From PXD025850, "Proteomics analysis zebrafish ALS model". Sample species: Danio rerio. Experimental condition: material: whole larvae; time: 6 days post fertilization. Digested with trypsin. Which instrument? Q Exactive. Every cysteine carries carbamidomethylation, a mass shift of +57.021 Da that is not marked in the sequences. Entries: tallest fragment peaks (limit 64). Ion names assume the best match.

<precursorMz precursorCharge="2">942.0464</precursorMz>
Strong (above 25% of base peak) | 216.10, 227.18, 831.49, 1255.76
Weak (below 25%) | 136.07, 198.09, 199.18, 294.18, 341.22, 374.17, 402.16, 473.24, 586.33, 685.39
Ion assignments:
- 198.09: internal NT-H2O
- 199.18: a(2)+
- 216.10: internal NT
- 227.18: b(2)+
- 341.22: b(3)+
- 374.17: internal PFE
- 402.16: internal NTAD
- 473.24: internal PFEV
- 685.39: internal PFEVLV
- 831.49: y(7)+
- 1255.76: y(11)+
Hits:
  LLNTADPTLIPFEVLVK - 90%
Chemical formula: C89H147N19O25 | Precursor mass error: -1.8 ppm | Bonds covered: 4 of 16 | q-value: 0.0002 | Taxon: Danio rerio | Stretches of unproven order: T4-D6, P7-I10, P11-K17